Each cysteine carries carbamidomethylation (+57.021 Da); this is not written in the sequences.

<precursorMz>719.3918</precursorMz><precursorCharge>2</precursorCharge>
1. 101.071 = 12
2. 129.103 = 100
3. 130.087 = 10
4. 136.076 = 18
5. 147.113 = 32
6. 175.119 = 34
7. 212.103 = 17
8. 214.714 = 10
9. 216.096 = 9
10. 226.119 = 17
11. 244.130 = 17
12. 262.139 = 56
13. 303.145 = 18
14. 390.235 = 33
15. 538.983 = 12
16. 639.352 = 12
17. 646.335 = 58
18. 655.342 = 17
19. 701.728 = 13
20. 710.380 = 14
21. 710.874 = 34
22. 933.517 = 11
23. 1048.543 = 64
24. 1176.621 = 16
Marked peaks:
147.113 y(1)
262.139 y(2)
390.235 y(3)
933.517 b(8)
1048.543 b(9)
646.335 b(11)++
129.103 y(1)-H2O
130.087 y(1)-NH3
244.130 y(2)-H2O
303.145 b(2)-NH3
710.380 p-H2O++
710.874 p-NH3++
216.096 int SQ
101.071 immonium Q
136.076 immonium Y
Interpretation: YRVVLSSQDKDK - 90%
Mods: none | Molecular formula: C62H104N18O21 | Calculated monoisotopic mass: 1436.7623 Da | Error: +4.7 ppm | Share of listed intensity explained: 77% | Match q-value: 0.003 | Protein: BOS complex subunit NOMO1 (Nomo1, Q6GQT9) | Species: Mus musculus | Observed mass: 1436.769 Da | Order taken from the database: Y1-Q8

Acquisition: Taxonomy: Mus musculus. EVs isolated from conditioned media of GAN-KP cells; proteins analysed by LC-MS/MS on a Q Exactive and searched against SwissProt Mus musculus. Sample conditions: strain: GAN-KP gastric cancer cells; material: extracellular vesicles from conditioned medium. Cleavage enzyme: trypsin. Spectrometer: Q Exactive.